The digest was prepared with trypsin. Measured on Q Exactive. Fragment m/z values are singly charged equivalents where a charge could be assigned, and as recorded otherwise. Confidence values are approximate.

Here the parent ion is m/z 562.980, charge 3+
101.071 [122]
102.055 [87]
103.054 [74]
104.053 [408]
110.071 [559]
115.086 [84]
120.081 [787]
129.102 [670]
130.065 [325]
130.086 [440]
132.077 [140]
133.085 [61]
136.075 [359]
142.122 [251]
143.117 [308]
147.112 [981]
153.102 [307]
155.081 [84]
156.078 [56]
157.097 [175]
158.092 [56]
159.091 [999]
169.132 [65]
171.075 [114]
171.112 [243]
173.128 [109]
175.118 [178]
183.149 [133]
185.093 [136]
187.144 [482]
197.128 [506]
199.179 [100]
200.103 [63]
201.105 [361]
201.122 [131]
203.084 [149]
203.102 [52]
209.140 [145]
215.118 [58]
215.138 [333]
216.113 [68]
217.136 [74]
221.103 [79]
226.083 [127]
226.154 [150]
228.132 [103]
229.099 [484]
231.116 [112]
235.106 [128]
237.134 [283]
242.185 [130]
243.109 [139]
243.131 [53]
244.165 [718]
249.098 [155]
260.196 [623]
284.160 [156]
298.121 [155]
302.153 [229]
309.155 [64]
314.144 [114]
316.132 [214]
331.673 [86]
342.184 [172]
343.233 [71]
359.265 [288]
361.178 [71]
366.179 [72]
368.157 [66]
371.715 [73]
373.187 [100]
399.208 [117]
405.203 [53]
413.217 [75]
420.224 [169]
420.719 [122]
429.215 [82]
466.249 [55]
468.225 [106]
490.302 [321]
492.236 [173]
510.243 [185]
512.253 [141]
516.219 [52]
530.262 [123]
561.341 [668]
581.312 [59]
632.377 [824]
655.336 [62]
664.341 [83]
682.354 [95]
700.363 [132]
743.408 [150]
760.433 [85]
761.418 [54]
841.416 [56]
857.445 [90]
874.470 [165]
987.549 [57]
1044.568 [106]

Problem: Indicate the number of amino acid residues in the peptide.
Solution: Peptide length = 16 residues.

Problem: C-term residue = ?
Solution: K (lysine).

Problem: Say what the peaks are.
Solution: y1 = 147.112, y6 = 632.377, y1-H2O = 129.102, y5 = 561.341, y2 = 260.196, b2-H2O = 197.128, a2 = 187.144, y1-NH3 = 130.086, Imm-M = 104.053, b2 = 215.138, y4 = 490.302, y3 = 359.265, internal MLG = 302.153, internal SPM = 316.132, internal PML = 342.184, y8 = 874.470, b3-H2O = 284.160, internal SPM-H2O = 298.121, y7-NH3 = 743.408, b5-H2O = 512.253, b7 = 700.363, y2-H2O = 242.185, b5 = 530.262, Imm-Q = 101.071, internal NQA = 314.144, y10 = 1044.568, internal AAMV = 373.187, b7-H2O = 682.354, y8-NH3 = 857.445, y7 = 760.433, internal SPML = 429.215, y9 = 987.549

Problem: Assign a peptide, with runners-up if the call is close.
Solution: {"ITSPMLGLNQAAMVLK": "99%"}

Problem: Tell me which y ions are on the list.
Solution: y1, y2, y3, y4, y5, y6, y7, y8, y9 and y10.

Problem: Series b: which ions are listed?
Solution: b2, b5 and b7.